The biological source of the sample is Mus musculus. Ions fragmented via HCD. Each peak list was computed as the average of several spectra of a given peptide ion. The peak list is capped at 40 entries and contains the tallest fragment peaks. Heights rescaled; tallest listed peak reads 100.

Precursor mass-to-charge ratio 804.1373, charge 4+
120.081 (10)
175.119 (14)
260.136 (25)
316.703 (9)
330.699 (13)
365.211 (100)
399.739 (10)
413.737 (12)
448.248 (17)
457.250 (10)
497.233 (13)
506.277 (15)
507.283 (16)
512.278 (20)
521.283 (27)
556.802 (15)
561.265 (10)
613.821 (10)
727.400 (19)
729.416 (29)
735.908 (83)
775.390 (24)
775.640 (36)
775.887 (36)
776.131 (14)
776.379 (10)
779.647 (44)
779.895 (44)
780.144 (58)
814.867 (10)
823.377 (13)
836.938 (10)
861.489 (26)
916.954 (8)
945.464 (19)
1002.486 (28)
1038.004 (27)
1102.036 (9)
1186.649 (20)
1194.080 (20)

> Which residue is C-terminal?
Arginine, i.e. R.

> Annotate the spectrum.
y1 175.12 | y4 506.28 | y7 861.49 | y10 1186.65 | y12++ 735.91 | y14++ 836.94 | y15++ 916.95 | y16++ 945.46 | y17++ 1002.49 | y18++ 1038.00 | y19++ 1102.04 | y21++ 1194.08 | b1 260.14 | b3++ 330.70 | y12-NH3++ 727.40 | b4-H3PO4 729.42 | b4-H3PO4++ 365.21 | b5-H3PO4++ 413.74 | b6-H3PO4++ 457.25 | b6-H2O++ 497.23 | b7-H3PO4++ 521.28 | b7-H2O++ 561.27 | b8-H3PO4++ 556.80 | b9-H3PO4++ 613.82 | b13-H3PO4++ 823.38 | parent-H3PO4++++ 779.65 | parent-H3PO4++++ iso1 779.90 | parent-H3PO4++++ iso2 780.14

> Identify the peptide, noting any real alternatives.
(itraq4)-DK(itraq4)QS(ph)PSQANGC(cam)SDQRPIDILEMLSR
P(correct): 0.98
Could also be: none

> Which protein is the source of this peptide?
mRNA-decapping enzyme 1A (Dcp1a, Q91YD3), residues 159 to 183.

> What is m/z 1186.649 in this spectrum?
The peak at m/z 1186.649 is the ion y10, which here means the last 10 residues (PIDILEMLSR), charge 1+.

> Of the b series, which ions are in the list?
b1 and b3.